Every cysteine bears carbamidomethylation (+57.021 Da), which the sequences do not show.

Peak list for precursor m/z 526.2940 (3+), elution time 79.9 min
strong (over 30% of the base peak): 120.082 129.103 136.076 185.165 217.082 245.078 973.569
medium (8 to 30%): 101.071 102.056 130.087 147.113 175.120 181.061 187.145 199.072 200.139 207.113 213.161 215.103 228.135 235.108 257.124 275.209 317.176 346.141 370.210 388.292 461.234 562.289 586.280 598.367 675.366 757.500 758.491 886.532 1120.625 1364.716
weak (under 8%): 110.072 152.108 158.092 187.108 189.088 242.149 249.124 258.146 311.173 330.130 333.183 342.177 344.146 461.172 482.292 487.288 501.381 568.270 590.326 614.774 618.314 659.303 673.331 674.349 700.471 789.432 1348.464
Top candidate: LVDEFSEGAQLLKK, 99%
PTMs: none; Chemical formula: C71H117N17O23; Calculated mass: 1575.8508 Da; Precursor error: +5.9 ppm; Matched intensity: 71%; Cleavages seen: 10 of 13; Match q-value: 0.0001; From protein: CobW C-terminal domain-containing protein (HMPREF9195_02029, A0AA87TE72); Residues: 133-146; Observed mass: 1575.860 Da; Residues the ladder does not order: L1-V2, D3-E4, A9-Q10
Assigned peaks:
101.071: imm. Q
102.056: imm. E
120.082: imm. F
129.103: y1-H2O
130.087: y1-NH3
147.113: y1
185.165: a2
187.108: internal-VD-CO
189.088: internal-SE-CO
199.072: internal-SE-H2O
207.113: internal-FS-CO
213.161: b2
215.103: internal-VD
217.082: internal-SE
235.108: internal-FS
242.149: internal-QL
245.078: internal-DE
257.124: internal-GAQ
275.209: y2
344.146: internal-VDE
370.210: internal-GAQL
388.292: y3
487.288: y9++
501.381: y4
586.280: b5-H2O
674.349: y12-NH3++
700.471: y6
757.500: y7
886.532: y8
973.569: y9
1120.625: y10
1364.716: y12

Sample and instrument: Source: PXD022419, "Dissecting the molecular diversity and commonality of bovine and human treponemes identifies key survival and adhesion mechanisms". Sample details: organism: Treponema sp. T19; material: cell pellet. Proteolysis was carried out with trypsin. Analysis was carried out on Q Exactive.